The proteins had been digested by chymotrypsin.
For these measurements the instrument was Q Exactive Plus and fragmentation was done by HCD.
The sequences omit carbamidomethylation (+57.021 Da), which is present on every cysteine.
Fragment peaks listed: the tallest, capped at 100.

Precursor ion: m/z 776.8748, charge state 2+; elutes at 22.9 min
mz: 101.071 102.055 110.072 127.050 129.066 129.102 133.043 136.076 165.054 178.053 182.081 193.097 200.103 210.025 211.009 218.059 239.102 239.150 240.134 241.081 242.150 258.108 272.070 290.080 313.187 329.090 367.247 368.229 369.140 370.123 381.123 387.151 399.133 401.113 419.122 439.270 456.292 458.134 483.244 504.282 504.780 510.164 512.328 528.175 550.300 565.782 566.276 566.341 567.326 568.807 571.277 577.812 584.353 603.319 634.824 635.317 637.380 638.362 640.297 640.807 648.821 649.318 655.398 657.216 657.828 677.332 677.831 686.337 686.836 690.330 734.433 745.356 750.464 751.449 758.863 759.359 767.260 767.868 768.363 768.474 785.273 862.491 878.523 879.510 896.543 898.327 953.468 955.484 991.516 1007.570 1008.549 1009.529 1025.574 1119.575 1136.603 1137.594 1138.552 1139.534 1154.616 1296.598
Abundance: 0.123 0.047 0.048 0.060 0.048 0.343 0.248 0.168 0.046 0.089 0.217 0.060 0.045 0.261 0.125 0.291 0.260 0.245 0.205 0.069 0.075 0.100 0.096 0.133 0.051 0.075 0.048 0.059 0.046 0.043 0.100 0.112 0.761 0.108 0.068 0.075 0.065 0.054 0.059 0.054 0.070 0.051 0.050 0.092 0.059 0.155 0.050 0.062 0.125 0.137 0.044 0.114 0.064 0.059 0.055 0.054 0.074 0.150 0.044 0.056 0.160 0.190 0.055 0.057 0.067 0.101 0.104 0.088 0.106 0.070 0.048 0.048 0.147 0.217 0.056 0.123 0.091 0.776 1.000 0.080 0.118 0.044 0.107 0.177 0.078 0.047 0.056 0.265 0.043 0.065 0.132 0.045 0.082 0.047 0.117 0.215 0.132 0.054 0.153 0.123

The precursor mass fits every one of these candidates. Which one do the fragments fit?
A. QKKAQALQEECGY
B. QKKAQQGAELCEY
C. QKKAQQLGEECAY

Best fit: A
Count the b and y ions that match: 15 for A, 5 for B and 5 for C.

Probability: 99%
Assigned peaks: 182.081 y1, 239.102 y2, 399.133 y3, 528.175 y4, 657.216 y5, 785.273 y6, 1296.598 y11, 456.292 b4, 584.353 b5, 768.474 b7, 1025.574 b9, 1154.616 b10, 577.812 b10 2+, 657.828 b11 2+, 686.337 b12 2+, 381.123 y3-H2O, 510.164 y4-H2O, 767.260 y6-H2O, 239.150 b2-H2O, 240.134 b2-NH3, 367.247 b3-H2O, 368.229 b3-NH3, 439.270 b4-NH3, 566.341 b5-H2O, 567.326 b5-NH3, 637.380 b6-H2O, 638.362 b6-NH3, 750.464 b7-H2O, 751.449 b7-NH3, 878.523 b8-H2O, 879.510 b8-NH3, 1007.570 b9-H2O, 1008.549 b9-NH3, 504.282 b9-H2O 2+, 504.780 b9-NH3 2+, 1136.603 b10-H2O, 1137.594 b10-NH3, 568.807 b10-H2O 2+, 648.821 b11-H2O 2+, 649.318 b11-NH3 2+, 677.332 b12-H2O 2+, 677.831 b12-NH3 2+, 101.071 a1, 767.868 precursor-H2O 2+, 768.363 precursor-NH3 2+, 200.103 int(AQ), 218.059 int(CG), 242.150 int(LQ), 258.108 int(QE), 272.070 int(EC-H2O), 290.080 int(EC), 313.187 int(QAL), 369.140 int(QEE-H2O), 387.151 int(QEE), 401.113 int(EEC-H2O), 419.122 int(EEC), 102.055 imm(E), 133.043 imm(C(cam)), 136.076 imm(Y), 686.836 b12 2+ M+1